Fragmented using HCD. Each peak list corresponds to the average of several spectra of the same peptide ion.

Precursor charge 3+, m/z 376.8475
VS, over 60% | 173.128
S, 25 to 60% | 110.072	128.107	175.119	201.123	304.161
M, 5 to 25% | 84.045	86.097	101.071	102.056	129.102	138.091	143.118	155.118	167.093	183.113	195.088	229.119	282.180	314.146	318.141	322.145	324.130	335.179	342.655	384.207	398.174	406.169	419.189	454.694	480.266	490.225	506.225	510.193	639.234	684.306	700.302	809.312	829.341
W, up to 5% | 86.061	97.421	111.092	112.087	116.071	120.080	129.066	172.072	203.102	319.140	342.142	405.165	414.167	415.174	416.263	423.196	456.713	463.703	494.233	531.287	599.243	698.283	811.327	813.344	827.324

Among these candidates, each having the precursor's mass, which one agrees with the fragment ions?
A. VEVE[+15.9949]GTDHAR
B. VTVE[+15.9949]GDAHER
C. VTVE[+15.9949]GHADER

C fits best.

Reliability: 0.99
Fragment annotation:
y_1 175.119
y_2 304.161
y_3 419.189
y_4 490.225
y_5^2 314.146
y_6 684.306
y_6^2 342.655
y_7 829.341
y_7^2 415.174
b_2 201.123
y_7-18 811.327
y_7-18^2 406.169
y_9-18^2 506.225
b_2-18 183.113
b_3-18 282.180
a_2 173.128
int(GH-28) 167.093
int(GH) 195.088
int(HAD) 324.130
immonium E-18 84.045
immonium E 102.056
immonium H 110.072
immonium R-17 112.087